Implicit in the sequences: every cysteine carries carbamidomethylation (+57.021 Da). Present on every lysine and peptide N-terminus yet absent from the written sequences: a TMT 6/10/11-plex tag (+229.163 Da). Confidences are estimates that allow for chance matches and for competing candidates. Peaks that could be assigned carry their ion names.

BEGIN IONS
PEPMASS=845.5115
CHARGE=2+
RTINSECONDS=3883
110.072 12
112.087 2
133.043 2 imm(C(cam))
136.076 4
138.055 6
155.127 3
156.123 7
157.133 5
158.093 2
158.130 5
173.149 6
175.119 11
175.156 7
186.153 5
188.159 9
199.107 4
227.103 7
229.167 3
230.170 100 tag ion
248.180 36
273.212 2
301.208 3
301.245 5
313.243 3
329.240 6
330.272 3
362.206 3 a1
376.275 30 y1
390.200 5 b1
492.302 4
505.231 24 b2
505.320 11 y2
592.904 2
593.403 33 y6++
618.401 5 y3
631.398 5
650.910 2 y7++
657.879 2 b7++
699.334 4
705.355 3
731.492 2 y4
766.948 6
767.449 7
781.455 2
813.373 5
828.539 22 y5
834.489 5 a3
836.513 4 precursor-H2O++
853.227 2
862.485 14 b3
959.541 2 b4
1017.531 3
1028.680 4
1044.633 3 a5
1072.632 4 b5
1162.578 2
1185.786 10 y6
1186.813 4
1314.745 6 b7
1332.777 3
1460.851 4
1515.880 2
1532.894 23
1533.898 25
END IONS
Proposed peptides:
#1 CDKPLLEK (0.99)
Chemical formula: C67[13C]12H135N14[15N]3O20S
Error: -1.1 ppm
Intensity explained: 52%
Backbone bonds with an ion: 7 of 7
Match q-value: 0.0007
Source protein: Albumin (ALB, P02769)
Protein's organism: Bos taurus
Precursor neutral mass: 1689.008 Da
Order not fixed by the main ion series: none

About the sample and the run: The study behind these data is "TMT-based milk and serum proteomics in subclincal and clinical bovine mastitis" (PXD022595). This sample is of Bos taurus origin. Sample conditions: material: serum. enzyme=trypsin. Instrument = Q Exactive.